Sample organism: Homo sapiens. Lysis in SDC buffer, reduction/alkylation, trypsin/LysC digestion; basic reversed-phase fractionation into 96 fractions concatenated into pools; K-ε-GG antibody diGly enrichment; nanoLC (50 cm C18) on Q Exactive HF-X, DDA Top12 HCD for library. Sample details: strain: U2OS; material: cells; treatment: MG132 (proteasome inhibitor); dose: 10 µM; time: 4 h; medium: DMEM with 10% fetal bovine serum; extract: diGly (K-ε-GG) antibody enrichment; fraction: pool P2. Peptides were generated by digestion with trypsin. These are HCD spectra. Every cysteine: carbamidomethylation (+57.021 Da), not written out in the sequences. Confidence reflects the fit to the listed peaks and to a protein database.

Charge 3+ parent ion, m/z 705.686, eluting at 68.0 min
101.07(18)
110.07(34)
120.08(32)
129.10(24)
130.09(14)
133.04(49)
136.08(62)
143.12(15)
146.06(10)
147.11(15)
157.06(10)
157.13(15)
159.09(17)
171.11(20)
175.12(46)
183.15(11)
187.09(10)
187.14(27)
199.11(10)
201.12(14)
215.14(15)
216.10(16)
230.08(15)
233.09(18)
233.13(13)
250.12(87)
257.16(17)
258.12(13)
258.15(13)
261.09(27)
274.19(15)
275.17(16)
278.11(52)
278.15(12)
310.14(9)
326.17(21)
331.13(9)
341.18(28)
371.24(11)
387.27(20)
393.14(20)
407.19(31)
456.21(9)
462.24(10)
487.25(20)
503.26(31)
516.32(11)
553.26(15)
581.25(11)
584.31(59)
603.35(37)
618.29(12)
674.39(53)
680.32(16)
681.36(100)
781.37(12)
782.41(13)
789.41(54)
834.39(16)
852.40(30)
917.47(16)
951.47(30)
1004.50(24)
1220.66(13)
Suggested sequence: NYDPYK(gg)PLDITPPPDQK (99%)
Modified residues: a diglycine remnant of ubiquitin on K6
Formula: C96H143N23O31
Calculated mass: 2114.0320 Da
Intensity explained: 46%
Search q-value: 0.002
From protein: Protein mono-ADP-ribosyltransferase PARP4 (PARP4, Q9UKK3)
Taxon: Homo sapiens
Stretches of unproven order: N1-Y2, P4-K6, P7-I10, P14-D15
Assignments: 101.07 is imm Q; 129.10 is y1-H2O; 130.09 is y1-NH3; 136.08 is imm Y; 147.11 is y1; 250.12 is a2; 257.16 is y2-H2O; 258.15 is y2-NH3; 261.09 is b2-NH3; 275.17 is y2; 278.11 is b2; 310.14 is int PPD; 326.17 is int PLD; 341.18 is y6²⁺; 393.14 is b3; 407.19 is int PPPD; 487.25 is y4; 503.26 is int PYK(gg); 584.31 is y5; 618.29 is int DPYK(gg); 681.36 is y6; 782.41 is y7; 1220.66 is y11
Likely interfering peptide: AWDAHVTAVCSQDASELVR, charge 3, m/z 705.67; its peaks: 175.12 is y1; 258.12 is b2; 274.19 is y2; 387.27 is y3; 516.32 is y4; 581.25 is b5; 603.35 is y5; 674.39 is y6; 680.32 is b6; 781.37 is b7; 789.41 is y7; 852.40 is b8; 917.47 is y8; 951.47 is b9; 1004.50 is y9